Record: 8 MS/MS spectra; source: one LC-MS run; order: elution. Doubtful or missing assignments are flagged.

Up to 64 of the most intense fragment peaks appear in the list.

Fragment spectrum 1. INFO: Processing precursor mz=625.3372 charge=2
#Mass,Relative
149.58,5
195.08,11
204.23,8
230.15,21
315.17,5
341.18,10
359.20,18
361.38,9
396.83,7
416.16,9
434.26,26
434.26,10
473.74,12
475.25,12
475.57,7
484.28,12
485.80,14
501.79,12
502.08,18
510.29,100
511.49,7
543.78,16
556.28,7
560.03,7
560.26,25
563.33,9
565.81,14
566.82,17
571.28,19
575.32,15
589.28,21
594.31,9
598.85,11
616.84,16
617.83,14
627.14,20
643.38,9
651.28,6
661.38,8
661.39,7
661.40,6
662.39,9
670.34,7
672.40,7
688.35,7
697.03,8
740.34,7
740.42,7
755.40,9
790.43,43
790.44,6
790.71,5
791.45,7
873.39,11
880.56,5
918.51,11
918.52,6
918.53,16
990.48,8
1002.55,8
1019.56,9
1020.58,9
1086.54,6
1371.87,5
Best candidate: TETKEVQSSLK - 98%
Theoretical neutral mass: 1248.6561 Da
Residues the ladder does not order: T1-E2, L10-K11
Annotation:
y4 434.26
y6 661.39
y7 790.43
y8 918.52
y9 1019.56
y9++ 510.29
b5 589.28
b6 688.35
b9 990.48
y6-H2O 643.38
y9-NH3 1002.55
y10-H2O++ 565.81
b6-H2O 670.34
b10-NH3 1086.54

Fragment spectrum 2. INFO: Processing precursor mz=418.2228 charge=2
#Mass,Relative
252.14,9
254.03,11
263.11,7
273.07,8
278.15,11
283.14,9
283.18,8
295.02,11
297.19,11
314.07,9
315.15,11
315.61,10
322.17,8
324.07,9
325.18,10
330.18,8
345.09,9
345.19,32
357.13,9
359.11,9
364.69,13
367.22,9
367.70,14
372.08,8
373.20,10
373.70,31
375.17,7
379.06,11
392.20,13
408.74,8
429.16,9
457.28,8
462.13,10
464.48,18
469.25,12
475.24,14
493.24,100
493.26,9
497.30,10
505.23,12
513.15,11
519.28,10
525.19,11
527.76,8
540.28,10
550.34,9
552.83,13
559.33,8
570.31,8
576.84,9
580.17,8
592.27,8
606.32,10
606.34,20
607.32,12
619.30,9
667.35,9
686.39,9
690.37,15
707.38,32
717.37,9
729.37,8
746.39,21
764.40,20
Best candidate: AGTLTNKM - 99%
Theoretical neutral mass: 834.4269 Da
Residues the ladder does not order: none
Annotation:
y2 278.15
y3 392.20
y4 493.24
y5 606.32
y6 707.38
y7 764.40
b7 686.39
y3-NH3 375.17
y4-H2O 475.24
y6-H2O++ 345.19
y7-H2O 746.39
y7-H2O++ 373.70
b4-H2O 325.18
b6-H2O 540.28

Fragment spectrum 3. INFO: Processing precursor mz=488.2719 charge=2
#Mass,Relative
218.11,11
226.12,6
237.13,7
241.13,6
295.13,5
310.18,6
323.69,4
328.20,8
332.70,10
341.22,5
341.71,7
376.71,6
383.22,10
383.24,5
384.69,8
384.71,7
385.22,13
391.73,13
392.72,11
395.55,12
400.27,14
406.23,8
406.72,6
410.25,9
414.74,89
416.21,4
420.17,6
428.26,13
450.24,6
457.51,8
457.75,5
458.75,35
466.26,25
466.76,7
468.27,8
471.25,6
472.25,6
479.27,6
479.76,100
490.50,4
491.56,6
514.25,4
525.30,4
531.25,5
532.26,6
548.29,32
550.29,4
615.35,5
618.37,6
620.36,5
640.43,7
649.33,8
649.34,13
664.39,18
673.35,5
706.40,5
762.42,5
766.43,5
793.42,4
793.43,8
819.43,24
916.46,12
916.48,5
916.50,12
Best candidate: RGLTPREF - 99%
Theoretical neutral mass: 974.5298 Da
Residues the ladder does not order: E7-F8
Annotation:
y2 295.13
y4 548.29
y5 649.33
y6 762.42
y7 819.43
b4 428.26
b5 525.30
y4-NH3 531.25
b3-NH3 310.18
b4-H2O 410.25
b6-NH3 664.39
b6-NH3++ 332.70
b7-NH3 793.43
a4 400.27
precursor-H2O++ 479.27
precursor-NH3++ 479.76

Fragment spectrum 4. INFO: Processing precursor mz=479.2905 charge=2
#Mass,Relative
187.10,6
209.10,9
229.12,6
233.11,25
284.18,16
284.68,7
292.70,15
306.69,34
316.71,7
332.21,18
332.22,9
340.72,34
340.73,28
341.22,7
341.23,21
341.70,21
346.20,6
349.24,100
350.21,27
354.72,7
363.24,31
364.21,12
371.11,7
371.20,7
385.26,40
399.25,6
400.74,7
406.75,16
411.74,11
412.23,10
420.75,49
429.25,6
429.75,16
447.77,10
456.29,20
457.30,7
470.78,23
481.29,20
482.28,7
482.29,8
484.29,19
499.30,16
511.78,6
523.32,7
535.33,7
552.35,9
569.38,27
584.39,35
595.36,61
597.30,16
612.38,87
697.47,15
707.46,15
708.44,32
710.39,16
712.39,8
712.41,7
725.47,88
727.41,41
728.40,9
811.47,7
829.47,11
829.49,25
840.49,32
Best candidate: KGAKNILDV - 95%
Theoretical neutral mass: 956.5655 Da
Residues the ladder does not order: G2-K4
Annotation:
y2 233.11
y3 346.20
y8 829.49
b4 385.26
b5 499.30
b6 612.38
b6++ 306.69
b7 725.47
b7++ 363.24
b8 840.49
b8++ 420.75
y8-H2O 811.47
b5-H2O 481.29
b5-NH3 482.28
b6-NH3 595.36
b7-H2O 707.46
b7-NH3 708.44
b7-NH3++ 354.72
b8-H2O++ 411.74
b8-NH3++ 412.23
a6 584.39
a7 697.47
precursor-NH3++ 470.78
int(LD) 229.12
int(NIL) 341.22
int(GAKN) 371.20

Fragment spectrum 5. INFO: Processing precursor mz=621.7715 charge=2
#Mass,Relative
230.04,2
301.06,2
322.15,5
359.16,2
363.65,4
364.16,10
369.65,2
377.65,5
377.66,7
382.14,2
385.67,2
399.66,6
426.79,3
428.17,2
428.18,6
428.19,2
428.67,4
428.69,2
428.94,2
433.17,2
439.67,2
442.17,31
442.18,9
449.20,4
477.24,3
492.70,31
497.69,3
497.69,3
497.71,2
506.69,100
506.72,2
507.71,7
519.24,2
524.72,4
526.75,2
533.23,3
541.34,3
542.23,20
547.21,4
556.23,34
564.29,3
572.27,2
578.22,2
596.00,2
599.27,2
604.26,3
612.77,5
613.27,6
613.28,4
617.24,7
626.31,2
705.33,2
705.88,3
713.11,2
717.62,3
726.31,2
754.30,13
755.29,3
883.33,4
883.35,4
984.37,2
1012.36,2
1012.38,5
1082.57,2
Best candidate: [Acetyl]-GDMRDHEEVL - 90%
Theoretical neutral mass: 1241.5347 Da
Residues the ladder does not order: D2-D5
Annotation:
y5 626.31
y9++ 572.27
b5 617.24
b6 754.30
b6++ 377.65
b7 883.33
b7++ 442.17
b8 1012.38
b8++ 506.69
b9++ 556.23
b7-H2O++ 433.17
b8-H2O++ 497.69
b9-H2O++ 547.21
precursor-H2O++ 612.77
precursor-NH3++ 613.27
int(DHE) 382.14

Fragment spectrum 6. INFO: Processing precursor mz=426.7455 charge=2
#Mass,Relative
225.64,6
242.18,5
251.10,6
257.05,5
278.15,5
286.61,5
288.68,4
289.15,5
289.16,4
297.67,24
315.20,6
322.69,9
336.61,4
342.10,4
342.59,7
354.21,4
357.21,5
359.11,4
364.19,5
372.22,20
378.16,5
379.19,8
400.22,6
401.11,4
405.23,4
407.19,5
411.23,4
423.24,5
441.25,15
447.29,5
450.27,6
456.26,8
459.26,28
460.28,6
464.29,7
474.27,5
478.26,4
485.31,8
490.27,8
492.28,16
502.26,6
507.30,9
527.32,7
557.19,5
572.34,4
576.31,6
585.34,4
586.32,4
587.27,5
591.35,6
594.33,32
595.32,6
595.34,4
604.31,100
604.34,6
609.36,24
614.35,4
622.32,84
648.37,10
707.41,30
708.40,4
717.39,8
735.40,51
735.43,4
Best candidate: none found

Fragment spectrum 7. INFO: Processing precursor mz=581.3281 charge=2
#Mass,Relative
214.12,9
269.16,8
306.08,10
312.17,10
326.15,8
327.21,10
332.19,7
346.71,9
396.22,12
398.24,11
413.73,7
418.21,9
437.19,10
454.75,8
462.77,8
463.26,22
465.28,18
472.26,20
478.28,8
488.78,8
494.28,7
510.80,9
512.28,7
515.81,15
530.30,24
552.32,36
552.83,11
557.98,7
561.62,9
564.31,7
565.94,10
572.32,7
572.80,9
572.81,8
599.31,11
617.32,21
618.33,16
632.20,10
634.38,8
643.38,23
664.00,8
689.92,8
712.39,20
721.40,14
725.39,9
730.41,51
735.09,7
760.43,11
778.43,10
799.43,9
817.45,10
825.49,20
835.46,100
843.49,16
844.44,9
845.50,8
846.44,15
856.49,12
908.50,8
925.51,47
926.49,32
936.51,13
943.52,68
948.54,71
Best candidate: VNLGGSKSISIS - 99%
Theoretical neutral mass: 1160.6401 Da
Residues the ladder does not order: V1-N2, K7-I9, I11-S12
Annotation:
y6 634.38
y7 721.40
y8 778.43
y9 835.46
y10 948.54
b2 214.12
b3 327.21
b9 856.49
b10 943.52
b10++ 472.26
y8-H2O 760.43
y9-H2O 817.45
b8-H2O 725.39
b10-H2O 925.51
b10-NH3 926.49
b10-H2O++ 463.26
precursor-H2O++ 572.32
precursor-NH3++ 572.81

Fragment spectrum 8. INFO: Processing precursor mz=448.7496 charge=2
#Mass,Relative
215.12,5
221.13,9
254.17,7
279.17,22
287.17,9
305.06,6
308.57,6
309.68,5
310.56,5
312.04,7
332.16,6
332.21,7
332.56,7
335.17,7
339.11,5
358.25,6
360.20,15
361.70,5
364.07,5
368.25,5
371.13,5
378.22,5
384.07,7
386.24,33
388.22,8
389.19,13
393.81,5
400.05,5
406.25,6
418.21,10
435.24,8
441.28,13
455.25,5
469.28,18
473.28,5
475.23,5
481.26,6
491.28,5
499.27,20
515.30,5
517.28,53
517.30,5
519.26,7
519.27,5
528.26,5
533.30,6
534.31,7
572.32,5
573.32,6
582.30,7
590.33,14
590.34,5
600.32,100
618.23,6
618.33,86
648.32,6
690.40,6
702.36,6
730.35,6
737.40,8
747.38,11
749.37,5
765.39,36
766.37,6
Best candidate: KGTVMTFL - 80%; else KMLSGTFL - 5%
More than one sequence is compatible with the scan.
Annotation for the leading candidate:
y2 279.17
b3 287.17
b4 386.24
b5 517.28
b6 618.33
b7 765.39
b5-H2O 499.27
b6-H2O 600.32
b7-H2O 747.38
a4 358.25
a6 590.33
a7 737.40

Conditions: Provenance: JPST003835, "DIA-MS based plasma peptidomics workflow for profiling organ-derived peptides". Source species: Mus musculus. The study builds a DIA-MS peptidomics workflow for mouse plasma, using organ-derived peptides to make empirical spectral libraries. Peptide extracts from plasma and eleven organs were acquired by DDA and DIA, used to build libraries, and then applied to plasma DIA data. Recorded for this sample: material: plasma; extract: endogenous peptide extract. Sample preparation did not include digestion with a protease. What were the spectra measured on? timsTOF HT.